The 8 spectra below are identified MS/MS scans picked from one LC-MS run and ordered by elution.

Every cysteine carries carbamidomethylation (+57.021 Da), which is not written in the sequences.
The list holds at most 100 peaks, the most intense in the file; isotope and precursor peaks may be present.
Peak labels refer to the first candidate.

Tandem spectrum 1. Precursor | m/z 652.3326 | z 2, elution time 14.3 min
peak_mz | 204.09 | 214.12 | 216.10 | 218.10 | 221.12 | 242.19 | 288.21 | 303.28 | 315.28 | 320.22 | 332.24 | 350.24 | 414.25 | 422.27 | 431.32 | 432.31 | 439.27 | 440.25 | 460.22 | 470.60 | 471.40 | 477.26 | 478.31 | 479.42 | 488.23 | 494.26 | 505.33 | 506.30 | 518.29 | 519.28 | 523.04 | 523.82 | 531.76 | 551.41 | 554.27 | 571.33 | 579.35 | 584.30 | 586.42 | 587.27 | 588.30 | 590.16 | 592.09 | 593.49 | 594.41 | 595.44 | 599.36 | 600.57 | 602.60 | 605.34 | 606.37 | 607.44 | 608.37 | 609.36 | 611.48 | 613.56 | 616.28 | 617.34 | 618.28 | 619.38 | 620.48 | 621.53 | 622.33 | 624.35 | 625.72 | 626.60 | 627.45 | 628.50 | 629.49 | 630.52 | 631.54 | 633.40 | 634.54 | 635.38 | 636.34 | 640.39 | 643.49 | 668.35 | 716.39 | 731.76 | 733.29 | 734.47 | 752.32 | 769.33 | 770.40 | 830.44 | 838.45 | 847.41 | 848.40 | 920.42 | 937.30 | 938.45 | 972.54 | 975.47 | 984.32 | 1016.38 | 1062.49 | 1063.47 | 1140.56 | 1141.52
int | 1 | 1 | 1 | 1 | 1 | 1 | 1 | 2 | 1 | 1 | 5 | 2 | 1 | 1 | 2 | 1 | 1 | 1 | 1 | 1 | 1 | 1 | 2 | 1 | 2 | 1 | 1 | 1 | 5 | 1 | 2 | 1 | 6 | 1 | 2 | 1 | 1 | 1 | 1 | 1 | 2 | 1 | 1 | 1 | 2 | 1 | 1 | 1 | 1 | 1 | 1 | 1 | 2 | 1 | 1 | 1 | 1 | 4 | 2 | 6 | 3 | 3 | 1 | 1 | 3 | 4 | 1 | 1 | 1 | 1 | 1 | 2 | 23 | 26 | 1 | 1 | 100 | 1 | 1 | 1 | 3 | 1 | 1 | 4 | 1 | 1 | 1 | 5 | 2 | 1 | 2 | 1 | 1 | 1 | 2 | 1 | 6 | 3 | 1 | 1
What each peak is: 643.49 is parent-H2O++, 531.76 is y10++, 1062.49 is y10+, 619.38 is y6+, 847.41 is y8+, 518.29 is y5+, 332.24 is y3+, 769.33 is b7-NH3+, 733.29 is y7+, 1063.47 is y10+ 13C, 848.40 is y8+ 13C, 770.40 is b7-NH3+ 13C, 519.28 is y5+ 13C, 734.47 is y7+ 13C
Likeliest peptide: QLSQNNTSVNAK
Confidence: very strong, 99%
Other possibilities: none in contention

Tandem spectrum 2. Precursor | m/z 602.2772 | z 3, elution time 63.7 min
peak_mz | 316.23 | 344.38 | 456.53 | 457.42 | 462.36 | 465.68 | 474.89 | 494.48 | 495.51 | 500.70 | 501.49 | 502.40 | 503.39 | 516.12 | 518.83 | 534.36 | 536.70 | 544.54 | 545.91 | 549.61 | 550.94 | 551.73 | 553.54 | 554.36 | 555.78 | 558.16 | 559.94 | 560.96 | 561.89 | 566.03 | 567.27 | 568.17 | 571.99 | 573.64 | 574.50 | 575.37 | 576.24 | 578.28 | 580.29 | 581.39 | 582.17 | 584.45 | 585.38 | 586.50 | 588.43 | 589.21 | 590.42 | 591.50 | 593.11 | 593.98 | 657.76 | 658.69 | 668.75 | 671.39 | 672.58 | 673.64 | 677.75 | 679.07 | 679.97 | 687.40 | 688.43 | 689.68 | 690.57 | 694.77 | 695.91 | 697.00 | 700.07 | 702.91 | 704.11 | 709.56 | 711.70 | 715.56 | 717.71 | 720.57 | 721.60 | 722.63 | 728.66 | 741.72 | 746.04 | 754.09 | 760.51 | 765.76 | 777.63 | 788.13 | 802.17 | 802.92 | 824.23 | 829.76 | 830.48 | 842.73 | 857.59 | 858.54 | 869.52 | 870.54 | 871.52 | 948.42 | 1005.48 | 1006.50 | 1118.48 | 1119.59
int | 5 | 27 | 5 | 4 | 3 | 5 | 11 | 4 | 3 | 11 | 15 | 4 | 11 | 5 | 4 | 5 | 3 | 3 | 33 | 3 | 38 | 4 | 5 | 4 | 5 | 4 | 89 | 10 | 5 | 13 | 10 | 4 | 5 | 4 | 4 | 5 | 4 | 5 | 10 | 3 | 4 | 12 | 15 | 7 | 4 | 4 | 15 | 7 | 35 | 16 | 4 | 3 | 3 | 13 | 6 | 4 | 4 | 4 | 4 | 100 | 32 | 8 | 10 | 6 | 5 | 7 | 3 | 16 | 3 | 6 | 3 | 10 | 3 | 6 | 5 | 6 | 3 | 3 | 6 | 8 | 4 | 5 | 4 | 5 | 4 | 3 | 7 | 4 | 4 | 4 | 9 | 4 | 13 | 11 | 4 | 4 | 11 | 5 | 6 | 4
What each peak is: 687.40 is y5+, 559.94 is b10++, 550.94 is b10-H2O++, 593.11 is y10-H2O++, 688.43 is y5+ 13C, 344.38 is y5++, 590.42 is y4+, 585.38 is b5-H2O+, 1005.48 is b9+, 503.39 is b9++, 474.89 is b8++, 857.59 is y7+, 591.50 is y4+ 13C, 586.50 is b5-H2O+ 13C, 1118.48 is b10+, 1006.50 is b9+ 13C, 948.42 is b8+, 858.54 is y7+ 13C, 1119.59 is b10+ 13C, 462.36 is y3+
Likeliest peptide: TEKDEDTEGIPQWEK
Confidence: very strong, 99%
Other possibilities: none in contention

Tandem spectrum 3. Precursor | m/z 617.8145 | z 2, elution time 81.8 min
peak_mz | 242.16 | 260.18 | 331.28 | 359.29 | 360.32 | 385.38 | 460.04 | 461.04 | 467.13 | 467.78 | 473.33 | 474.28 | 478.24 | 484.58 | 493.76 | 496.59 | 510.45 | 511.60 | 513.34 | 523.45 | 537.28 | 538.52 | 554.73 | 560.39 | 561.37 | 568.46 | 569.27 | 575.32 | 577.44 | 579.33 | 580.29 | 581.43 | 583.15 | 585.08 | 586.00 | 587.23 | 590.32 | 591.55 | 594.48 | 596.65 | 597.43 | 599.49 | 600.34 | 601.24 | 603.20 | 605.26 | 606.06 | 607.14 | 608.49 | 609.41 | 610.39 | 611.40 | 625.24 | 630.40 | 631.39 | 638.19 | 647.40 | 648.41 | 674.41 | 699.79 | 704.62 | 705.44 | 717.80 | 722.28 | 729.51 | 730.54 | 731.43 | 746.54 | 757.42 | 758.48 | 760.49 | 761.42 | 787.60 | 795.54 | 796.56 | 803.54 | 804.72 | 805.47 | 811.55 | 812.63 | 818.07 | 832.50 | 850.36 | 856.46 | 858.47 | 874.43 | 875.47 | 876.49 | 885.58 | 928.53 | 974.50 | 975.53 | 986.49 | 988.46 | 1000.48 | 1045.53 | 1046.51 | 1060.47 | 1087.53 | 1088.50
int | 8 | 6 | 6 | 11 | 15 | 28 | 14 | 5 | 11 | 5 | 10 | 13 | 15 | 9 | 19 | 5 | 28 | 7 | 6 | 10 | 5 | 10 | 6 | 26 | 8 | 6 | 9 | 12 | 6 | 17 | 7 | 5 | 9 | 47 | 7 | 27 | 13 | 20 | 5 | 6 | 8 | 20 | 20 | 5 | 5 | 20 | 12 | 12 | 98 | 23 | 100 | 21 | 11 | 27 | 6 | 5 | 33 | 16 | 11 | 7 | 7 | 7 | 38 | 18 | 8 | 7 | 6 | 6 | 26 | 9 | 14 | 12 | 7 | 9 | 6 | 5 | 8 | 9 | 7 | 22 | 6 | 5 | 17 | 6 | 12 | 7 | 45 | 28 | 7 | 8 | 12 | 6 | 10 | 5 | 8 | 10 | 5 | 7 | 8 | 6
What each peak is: 610.39 is y5+, 608.49 is parent-H2O++, 385.38 is y3+, 757.42 is y6+, 611.40 is y5+ 13C, 722.28 is b6+, 850.36 is b7+, 478.24 is b4+, 625.24 is b5+, 758.48 is y6+ 13C, 1087.53 is y9+, 1000.48 is y8+, 1060.47 is b9+, 885.58 is y7+, 513.34 is y4+, 1088.50 is y9+ 13C
Likeliest peptide: FSDQFPQPLR
Confidence: very strong, 99%
Other possibilities: none in contention

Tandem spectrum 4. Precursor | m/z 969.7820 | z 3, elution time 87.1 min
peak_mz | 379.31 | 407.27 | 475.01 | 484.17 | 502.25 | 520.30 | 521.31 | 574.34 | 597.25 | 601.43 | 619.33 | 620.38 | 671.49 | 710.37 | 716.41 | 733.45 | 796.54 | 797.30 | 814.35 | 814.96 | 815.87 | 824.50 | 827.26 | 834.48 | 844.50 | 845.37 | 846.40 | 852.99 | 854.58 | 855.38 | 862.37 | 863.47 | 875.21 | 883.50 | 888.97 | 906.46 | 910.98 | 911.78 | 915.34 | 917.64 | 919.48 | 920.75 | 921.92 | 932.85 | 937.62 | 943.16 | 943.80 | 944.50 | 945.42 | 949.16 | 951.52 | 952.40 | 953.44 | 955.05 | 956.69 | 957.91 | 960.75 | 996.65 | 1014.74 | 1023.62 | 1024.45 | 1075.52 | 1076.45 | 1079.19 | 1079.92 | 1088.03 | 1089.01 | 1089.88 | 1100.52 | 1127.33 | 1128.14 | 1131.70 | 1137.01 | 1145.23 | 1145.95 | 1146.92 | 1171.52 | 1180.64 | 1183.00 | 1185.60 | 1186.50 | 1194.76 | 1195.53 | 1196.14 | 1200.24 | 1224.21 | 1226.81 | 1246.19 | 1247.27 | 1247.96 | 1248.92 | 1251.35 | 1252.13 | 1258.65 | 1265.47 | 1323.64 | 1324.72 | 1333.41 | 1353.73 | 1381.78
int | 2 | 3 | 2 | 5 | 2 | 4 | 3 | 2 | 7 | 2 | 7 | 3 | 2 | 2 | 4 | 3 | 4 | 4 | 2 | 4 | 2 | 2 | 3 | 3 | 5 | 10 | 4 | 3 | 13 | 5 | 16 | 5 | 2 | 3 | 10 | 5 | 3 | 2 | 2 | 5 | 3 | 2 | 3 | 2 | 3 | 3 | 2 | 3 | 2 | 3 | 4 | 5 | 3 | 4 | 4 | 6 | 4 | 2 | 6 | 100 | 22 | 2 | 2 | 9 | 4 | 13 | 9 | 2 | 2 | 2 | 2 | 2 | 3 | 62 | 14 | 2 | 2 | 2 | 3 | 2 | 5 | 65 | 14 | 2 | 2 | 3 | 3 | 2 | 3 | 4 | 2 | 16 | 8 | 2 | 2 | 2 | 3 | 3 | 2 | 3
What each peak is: 1023.62 is y19++, 1194.76 is y22++, 1145.23 is y21++, 862.37 is b8+, 1251.35 is y23++, 854.58 is y16++, 1088.03 is y20++, 888.97 is y24+++, 845.37 is b8-NH3+ or y16-H2O++, 1079.19 is y20-H2O++ or y10+, 619.33 is b6+, 863.47 is b8+ 13C, 520.30 is b5+, 733.45 is b7+, 620.38 is b6+ 13C, 910.98 is y17++, 407.27 is b4+, 502.25 is b5-H2O+
Likeliest peptide: SGVYIVNEPQLPDDTAEEEEDSKTGGK
Confidence: strong, 90%
Other possibilities: none in contention

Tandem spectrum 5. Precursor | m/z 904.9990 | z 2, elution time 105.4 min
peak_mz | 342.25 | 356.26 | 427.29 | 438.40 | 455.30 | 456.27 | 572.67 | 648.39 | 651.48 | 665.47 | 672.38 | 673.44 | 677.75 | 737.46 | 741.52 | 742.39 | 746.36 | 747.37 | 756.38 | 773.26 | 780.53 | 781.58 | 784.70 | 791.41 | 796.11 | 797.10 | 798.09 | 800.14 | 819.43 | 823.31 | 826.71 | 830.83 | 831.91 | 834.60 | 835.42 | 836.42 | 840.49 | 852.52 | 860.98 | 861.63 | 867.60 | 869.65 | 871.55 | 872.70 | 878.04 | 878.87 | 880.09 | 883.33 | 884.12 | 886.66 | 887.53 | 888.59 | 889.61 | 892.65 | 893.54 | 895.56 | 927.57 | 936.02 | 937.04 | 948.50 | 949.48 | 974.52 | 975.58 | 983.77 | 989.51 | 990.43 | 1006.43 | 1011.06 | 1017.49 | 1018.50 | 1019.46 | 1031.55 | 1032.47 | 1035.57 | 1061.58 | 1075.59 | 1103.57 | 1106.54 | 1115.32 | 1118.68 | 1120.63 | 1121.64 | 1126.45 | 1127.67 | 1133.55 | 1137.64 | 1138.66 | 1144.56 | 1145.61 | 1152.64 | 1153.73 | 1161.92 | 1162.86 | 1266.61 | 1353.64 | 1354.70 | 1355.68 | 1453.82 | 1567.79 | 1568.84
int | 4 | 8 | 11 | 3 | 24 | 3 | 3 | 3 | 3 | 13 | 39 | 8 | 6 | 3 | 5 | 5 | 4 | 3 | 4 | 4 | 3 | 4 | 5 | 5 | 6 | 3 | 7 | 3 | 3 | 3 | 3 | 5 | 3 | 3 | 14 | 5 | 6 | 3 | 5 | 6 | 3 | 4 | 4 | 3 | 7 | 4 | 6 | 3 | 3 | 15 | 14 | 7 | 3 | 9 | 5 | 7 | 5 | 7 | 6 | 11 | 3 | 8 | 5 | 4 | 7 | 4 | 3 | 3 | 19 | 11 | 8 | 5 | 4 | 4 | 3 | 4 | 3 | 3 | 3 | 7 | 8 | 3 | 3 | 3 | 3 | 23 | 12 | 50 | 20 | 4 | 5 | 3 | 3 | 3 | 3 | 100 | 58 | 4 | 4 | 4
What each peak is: 1354.70 is y12+, 1355.68 is y12+ 13C, 1144.56 is y10+, 672.38 is y6+, 455.30 is b4+, 1137.64 is b10+, 1145.61 is y10+ 13C, 835.42 is y7+, 665.47 is b6+, 1138.66 is b10+ 13C, 427.29 is a4+, 948.50 is y8+, 1120.63 is b10-NH3+, 673.44 is y6+ 13C, 356.26 is b3+, 861.63 is b8+, 836.42 is y7+ 13C, 1453.82 is y13+, 1567.79 is y14+, 1568.84 is y14+ 13C, 949.48 is y8+ 13C, 1121.64 is b10-NH3+ 13C, 648.39 is b6-NH3+, 456.27 is b4+ 13C
Likeliest peptide: IQNVPIPVLYPQDANK
Confidence: strong, 90%
Other possibilities: none in contention

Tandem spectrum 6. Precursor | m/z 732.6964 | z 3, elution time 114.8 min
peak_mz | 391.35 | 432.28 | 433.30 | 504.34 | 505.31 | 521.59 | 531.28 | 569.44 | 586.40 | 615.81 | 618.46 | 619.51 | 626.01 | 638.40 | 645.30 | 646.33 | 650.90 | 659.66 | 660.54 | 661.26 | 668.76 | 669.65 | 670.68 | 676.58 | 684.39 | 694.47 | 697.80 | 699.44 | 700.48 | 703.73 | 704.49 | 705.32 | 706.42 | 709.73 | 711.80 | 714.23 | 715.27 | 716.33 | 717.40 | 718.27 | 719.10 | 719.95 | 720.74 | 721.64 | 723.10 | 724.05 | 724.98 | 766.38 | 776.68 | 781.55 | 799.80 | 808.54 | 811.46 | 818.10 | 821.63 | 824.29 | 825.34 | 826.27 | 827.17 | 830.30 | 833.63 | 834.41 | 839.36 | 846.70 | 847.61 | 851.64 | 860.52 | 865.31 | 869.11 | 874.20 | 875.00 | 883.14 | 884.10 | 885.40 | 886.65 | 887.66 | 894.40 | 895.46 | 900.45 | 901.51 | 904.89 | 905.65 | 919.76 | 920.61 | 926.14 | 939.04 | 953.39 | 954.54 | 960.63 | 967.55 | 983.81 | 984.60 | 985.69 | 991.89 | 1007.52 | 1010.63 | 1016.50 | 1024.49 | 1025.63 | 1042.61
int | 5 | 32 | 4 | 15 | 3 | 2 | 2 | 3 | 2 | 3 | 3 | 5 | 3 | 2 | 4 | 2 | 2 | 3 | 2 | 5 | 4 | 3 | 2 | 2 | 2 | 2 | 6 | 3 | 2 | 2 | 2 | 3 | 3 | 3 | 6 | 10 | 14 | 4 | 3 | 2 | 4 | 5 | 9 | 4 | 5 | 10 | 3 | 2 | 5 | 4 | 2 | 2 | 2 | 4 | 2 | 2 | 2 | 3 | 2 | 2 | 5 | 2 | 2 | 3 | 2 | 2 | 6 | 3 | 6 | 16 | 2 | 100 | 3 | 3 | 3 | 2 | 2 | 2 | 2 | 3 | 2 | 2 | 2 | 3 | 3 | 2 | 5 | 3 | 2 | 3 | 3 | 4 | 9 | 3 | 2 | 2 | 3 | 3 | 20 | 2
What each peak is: 883.14 is b16++, 432.28 is y4+, 1025.63 is b19++, 874.20 is b16-H2O++, 504.34 is y9++, 715.27 is y7-NH3+, 714.23 is y7-H2O+, 724.05 is b13-H2O++, 860.52 is y8+, 645.30 is y6+, 716.33 is y7-NH3+ 13C, 433.30 is y4+ 13C, 684.39 is b6+, 646.33 is y6+ 13C, 1007.52 is y9+, 1042.61 is b10+, 900.45 is b8+, 531.28 is y5+
Likeliest peptide: NNKDVIDTAAFFQSNVPGMK
Confidence: very strong, 99%
Other possibilities: none in contention

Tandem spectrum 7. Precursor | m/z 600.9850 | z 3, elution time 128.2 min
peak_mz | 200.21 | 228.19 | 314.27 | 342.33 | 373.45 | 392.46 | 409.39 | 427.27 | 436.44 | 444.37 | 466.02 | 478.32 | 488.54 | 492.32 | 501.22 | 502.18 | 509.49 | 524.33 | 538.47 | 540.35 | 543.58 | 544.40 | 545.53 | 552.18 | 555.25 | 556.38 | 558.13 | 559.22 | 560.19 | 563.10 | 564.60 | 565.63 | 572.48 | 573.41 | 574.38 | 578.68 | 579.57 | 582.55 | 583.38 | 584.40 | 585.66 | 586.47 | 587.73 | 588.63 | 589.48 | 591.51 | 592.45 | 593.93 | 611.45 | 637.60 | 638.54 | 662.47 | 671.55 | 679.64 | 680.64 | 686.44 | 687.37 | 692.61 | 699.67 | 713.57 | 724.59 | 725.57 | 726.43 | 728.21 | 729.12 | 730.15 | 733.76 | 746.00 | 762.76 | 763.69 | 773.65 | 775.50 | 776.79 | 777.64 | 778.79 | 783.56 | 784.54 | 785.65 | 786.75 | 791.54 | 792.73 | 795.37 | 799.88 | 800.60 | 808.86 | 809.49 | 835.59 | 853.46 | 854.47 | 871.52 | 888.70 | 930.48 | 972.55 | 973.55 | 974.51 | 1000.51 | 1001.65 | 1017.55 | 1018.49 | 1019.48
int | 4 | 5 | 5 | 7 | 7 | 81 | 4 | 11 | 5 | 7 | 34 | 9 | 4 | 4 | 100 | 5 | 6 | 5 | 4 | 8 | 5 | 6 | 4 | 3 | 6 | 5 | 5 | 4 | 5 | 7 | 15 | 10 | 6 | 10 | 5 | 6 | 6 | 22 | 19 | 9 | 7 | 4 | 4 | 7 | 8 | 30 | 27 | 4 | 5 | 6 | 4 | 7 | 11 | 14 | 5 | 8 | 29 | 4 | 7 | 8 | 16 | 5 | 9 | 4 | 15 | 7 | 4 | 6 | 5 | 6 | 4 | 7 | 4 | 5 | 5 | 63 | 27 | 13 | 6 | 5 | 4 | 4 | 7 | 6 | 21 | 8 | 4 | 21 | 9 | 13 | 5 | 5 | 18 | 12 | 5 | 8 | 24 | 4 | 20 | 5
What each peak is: 392.46 is y7++ or b8++, 783.56 is y7+, 466.02 is y8++, 853.46 is b9-H2O+, 808.86 is y15++, 1018.49 is b10+, 679.64 is b13++, 871.52 is b9+, 671.55 is b7+ or y12-H2O++, 427.27 is y4-NH3+ or b9-H2O++, 573.41 is y5+, 854.47 is b9-H2O+ 13C, 686.44 is y6+, 444.37 is y4+, 1019.48 is b10+ 13C, 574.38 is y5+ 13C, 1017.55 is y9+
Likeliest peptide: ALADANDLSFPLEPLSK
Confidence: very strong, 99%
Other possibilities: none in contention

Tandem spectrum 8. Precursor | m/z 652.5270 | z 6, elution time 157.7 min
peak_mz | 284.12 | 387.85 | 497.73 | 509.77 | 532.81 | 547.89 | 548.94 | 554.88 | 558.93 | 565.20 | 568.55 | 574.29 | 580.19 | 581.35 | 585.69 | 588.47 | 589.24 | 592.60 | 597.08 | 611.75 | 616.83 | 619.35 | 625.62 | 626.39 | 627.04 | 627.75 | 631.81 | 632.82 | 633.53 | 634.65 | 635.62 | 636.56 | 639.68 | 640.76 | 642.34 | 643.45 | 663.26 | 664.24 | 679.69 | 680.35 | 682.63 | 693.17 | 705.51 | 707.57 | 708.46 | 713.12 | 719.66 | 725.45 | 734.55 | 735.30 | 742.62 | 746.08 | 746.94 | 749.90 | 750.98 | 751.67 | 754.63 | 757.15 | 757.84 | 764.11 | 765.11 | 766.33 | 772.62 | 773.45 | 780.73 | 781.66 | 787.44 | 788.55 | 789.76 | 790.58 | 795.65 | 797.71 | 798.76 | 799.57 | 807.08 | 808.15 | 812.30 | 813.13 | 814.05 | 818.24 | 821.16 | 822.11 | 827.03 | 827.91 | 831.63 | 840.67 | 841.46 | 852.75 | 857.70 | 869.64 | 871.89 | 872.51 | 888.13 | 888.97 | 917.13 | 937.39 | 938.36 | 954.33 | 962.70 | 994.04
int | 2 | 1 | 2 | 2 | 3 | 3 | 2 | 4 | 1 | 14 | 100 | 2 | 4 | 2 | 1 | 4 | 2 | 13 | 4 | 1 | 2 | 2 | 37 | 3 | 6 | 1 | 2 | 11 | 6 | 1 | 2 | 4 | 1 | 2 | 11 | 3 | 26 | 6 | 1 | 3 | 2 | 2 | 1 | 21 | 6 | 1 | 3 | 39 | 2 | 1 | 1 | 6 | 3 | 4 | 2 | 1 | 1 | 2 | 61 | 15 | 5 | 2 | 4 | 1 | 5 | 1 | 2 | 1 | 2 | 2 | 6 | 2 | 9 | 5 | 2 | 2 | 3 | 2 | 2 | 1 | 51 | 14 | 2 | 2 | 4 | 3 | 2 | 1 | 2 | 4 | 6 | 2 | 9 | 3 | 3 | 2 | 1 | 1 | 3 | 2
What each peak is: 757.84 is y19+++, 821.16 is b14++, 725.45 is y18+++, 625.62 is y16+++, 663.26 is y17+++, 707.57 is b12++, 764.11 is b13++, 565.20 is b5+, 642.34 is b16+++, 888.13 is y15++, 636.56 is b6+
Likeliest peptide: LLLKPAKEEEVYLNPWIVIYHDVVSDKEIDTIK
Confidence: very strong, 99%
Other possibilities: none in contention

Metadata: The origin of the sample is Magallana gigas. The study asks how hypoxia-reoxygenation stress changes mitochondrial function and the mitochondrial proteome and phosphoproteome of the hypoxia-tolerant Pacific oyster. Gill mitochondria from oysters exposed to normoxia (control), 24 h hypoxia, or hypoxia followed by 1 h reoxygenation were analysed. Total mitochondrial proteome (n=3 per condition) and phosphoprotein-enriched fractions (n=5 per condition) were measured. Sample details: material: gill mitochondria; extract: phosphoprotein-enriched mitochondrial proteins. Peptides were generated by digestion with trypsin. Fragmentation technique: CID. The fragment scans are low resolution (about ±0.5 m/z).